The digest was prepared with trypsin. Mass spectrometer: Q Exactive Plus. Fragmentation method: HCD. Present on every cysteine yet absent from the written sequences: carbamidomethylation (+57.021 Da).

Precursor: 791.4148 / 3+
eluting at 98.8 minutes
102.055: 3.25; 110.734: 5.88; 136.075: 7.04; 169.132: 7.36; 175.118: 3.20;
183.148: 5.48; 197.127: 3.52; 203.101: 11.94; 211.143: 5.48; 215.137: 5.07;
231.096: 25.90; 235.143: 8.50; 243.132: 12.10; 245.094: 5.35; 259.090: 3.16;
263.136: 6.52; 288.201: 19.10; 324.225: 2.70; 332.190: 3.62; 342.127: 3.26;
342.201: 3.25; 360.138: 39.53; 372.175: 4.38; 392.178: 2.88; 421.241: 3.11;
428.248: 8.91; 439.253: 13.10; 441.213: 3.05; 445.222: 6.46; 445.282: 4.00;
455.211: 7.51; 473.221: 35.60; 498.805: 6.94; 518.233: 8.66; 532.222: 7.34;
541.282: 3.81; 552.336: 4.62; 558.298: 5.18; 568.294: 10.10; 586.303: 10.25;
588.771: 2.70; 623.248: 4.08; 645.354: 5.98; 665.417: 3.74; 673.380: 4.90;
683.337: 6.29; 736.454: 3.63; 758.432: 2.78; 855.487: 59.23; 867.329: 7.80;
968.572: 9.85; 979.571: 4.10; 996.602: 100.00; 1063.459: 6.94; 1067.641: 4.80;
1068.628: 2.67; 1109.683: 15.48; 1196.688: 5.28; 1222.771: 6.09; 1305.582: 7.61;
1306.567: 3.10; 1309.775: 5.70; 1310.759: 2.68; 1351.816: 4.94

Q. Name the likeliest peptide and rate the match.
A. YVEACPM(+15.99)PVLEVLPLIEDIR
Posterior probability: 99%
Close rivals: none

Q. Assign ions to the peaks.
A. 175.118 y1; 288.201 y2; 645.354 y5; 758.432 y6; 855.487 y7; 428.248 y7(2+); 968.572 y8; 1067.641 y9; 1196.688 y10; 1309.775 y11; 263.136 b2; 392.178 b3; 623.248 b5; 867.329 b7; 1063.459 b9; 1305.582 b11; 235.143 a2; 324.225 internal LPL; 342.201 internal VLE; 439.253 internal PVLE; 441.213 internal PM(+15.99)PV; 568.294 internal PLIED; 683.337 internal PM(+15.99)PVLE; 102.055 immonium E; 136.075 immonium Y